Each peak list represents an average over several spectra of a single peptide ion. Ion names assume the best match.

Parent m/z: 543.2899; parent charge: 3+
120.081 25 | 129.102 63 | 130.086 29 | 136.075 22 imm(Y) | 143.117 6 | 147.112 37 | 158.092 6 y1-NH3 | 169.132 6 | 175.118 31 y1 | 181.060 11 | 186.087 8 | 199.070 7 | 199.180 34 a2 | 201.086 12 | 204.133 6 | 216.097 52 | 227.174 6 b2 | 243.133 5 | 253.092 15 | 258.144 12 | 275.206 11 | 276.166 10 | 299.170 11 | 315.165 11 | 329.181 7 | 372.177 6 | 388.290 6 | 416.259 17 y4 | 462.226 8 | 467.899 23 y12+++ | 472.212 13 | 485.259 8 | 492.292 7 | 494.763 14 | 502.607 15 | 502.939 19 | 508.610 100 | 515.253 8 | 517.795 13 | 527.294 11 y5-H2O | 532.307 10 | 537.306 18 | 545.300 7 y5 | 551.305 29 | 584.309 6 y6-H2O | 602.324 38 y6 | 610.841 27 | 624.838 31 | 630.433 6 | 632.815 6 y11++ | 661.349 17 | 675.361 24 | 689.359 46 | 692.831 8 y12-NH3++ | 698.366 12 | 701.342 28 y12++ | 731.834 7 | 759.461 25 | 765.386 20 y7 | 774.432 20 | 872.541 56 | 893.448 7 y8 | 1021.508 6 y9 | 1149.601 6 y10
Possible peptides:
* IIHDKQQYGEGLAR - 0.99
Mods: none
Monoisotopic mass: 1626.8478 Da
Cleavages seen: 10 of 13
Protein match: Leucine-specific-binding protein (livK, P04816)
Order taken from the database: G11-A13

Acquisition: The sample under study is from Escherichia coli. The data were collected using HCD fragmentation.